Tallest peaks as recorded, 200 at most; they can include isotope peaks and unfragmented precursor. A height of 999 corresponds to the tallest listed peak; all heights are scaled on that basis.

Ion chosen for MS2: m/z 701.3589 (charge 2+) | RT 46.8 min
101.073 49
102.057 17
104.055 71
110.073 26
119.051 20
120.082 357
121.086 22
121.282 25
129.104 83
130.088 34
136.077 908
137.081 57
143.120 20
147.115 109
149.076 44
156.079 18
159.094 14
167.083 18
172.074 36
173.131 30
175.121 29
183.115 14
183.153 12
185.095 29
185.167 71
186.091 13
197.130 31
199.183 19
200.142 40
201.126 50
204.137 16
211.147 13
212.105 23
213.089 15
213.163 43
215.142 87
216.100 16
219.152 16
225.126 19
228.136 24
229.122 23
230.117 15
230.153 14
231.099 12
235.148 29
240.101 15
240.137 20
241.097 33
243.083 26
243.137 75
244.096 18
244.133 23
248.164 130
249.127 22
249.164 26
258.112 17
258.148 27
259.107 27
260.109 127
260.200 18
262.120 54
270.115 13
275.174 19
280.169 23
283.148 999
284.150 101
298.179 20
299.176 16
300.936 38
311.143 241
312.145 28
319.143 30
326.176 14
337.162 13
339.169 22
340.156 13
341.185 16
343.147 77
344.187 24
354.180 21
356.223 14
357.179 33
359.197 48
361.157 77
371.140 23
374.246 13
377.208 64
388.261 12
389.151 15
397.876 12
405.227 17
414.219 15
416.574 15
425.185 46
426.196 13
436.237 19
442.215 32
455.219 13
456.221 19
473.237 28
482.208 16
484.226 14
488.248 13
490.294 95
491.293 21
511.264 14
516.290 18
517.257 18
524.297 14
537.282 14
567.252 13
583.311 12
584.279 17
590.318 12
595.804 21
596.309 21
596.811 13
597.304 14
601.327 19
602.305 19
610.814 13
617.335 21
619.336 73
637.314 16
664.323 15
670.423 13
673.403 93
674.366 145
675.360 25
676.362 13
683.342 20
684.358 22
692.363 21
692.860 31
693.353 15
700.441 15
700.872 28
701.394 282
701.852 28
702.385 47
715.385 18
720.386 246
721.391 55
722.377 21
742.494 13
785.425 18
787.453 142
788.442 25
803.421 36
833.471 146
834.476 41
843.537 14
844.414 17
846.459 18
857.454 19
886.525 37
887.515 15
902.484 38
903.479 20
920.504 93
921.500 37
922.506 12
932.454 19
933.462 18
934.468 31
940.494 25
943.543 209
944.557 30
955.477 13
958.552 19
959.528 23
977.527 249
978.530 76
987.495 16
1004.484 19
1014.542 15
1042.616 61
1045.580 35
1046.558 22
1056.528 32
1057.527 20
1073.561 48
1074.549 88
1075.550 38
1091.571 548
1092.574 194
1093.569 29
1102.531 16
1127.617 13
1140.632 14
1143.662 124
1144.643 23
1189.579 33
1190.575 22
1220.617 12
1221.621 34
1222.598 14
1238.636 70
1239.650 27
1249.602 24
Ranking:
* YFNGSITELETK - 99%
Modifications: none
Matched intensity: 60%
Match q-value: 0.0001
Protein match: bis(5'-nucleosyl)-tetraphosphatase (symmetrical) (yqeK, A0A9Q3XVP4)
Stretches of unproven order: none
Fragment annotation: 102.057 (imm E), 120.082 (imm F), 121.086 (imm F iso1), 129.104 (y1-H2O), 130.088 (y1-NH3), 136.077 (imm Y), 137.081 (imm Y iso1), 147.115 (y1), 172.074 (int. NG), 173.131 (int. SI-CO), 183.115 (int. SI-H2O), 197.130 (int. IT-H2O), 201.126 (int. SI), 213.089 (int. TE-H2O), 215.142 (int. IT), 225.126 (int. EL-H2O), 230.153 (y2-H2O), 231.099 (int. TE), 240.137 (int. GSI-H2O), 241.097 (int. NGS-H2O), 243.137 (int. EL), 248.164 (y2), 249.164 (y2 iso1), 258.148 (int. GSI), 259.107 (int. NGS), 262.120 (int. FN), 283.148 (a2), 284.150 (a2 iso1), 311.143 (b2), 312.145 (b2 iso1), 319.143 (int. FNG), 326.176 (int. ITE-H2O), 344.187 (int. ITE), 359.197 (y3-H2O), 377.208 (y3), 425.185 (b3), 482.208 (b4), 490.294 (y4), 491.293 (y4 iso1), 537.282 (y10-H2O++), 601.327 (y5-H2O), 602.305 (y5-NH3), 610.814 (y11-H2O++), 619.336 (y5), 664.323 (b6-H2O), 720.386 (y6), 721.391 (y6 iso1), 833.471 (y7), 834.476 (y7 iso1), 920.504 (y8), 921.500 (y8 iso1), 922.506 (y8 iso2), 977.527 (y9), 978.530 (y9 iso1), 1073.561 (y10-H2O), 1074.549 (y10-NH3), 1075.550 (y10-NH3 iso1), 1091.571 (y10), 1092.574 (y10 iso1), 1093.569 (y10 iso2), 1221.621 (y11-NH3), 1238.636 (y11), 1239.650 (y11 iso1)
Probably mixed in: MQTVGVIGTGNIGR (2+), giving 175.121 (y1), 260.109 (b2), 361.157 (b3), 674.366 (y7), 787.453 (y8), 886.525 (y9), 943.543 (y10), 1042.616 (y11), 1143.662 (y12)

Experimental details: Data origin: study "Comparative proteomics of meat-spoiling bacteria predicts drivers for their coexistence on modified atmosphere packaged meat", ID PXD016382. Recorded for this sample: material: bacterial cells; medium: meat simulation medium; time: exponential growth phase. The proteins had been digested by trypsin. Which instrument and fragmentation? Q Exactive HF-X and HCD.